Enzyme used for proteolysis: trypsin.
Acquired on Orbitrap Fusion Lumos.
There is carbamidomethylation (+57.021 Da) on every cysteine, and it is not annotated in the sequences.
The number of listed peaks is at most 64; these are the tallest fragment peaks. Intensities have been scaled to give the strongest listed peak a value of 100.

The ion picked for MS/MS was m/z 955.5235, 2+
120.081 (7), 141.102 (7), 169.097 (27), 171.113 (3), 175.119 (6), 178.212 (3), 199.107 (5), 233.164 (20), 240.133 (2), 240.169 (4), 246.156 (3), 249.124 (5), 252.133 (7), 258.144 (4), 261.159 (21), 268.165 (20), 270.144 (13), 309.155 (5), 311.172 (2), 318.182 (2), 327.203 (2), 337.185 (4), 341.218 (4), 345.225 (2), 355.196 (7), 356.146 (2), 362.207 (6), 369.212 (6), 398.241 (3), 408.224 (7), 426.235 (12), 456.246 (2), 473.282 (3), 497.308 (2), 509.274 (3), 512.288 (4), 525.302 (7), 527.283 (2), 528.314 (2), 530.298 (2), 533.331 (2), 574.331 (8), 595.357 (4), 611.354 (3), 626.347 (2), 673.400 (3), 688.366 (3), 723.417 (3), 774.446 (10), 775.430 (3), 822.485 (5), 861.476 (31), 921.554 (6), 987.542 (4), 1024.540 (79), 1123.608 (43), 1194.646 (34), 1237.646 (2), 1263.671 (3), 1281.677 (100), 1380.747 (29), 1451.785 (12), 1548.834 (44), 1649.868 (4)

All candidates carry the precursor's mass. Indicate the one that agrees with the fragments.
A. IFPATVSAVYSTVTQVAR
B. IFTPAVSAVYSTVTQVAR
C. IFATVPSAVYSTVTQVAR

IFTPAVSAVYSTVTQVAR, candidate B. Matched b and y ions: 17 for A, 19 for B and 15 for C.

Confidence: 0.99
Peaks accounted for:
- 1281.68: y12
- 1024.54: y9
- 1548.83: y15
- 1123.61: y10
- 1194.65: y11
- 861.48: y8
- 1380.75: y13
- 169.10: int(PA)
- 261.16: b2
- 268.17: int(PAV)
- 233.16: a2
- 270.14: int(TPA)
- 1451.79: y14
- 426.24: int(PAVSA)
- 774.45: y7
- 574.33: y5
- 141.10: int(PA-28)
- 120.08: immonium F
- 252.13: int(TPA-18)
- 525.30: int(PAVSAV)
- 355.20: int(PAVS)
- 369.21: int(TPAV)
- 175.12: y1
- 362.21: b3
- 249.12: int(FT)
- 199.11: int(TP)
- 258.14: int(AVS)
- 512.29: b5-18
- 1263.67: y12-18
- 611.35: b6-18
- 473.28: y4
- 673.40: y6
- 246.16: y2
- 171.11: int(AV)
- 345.23: y3
- 240.13: int(AVS-18)
- 530.30: b5
- 1237.65: b12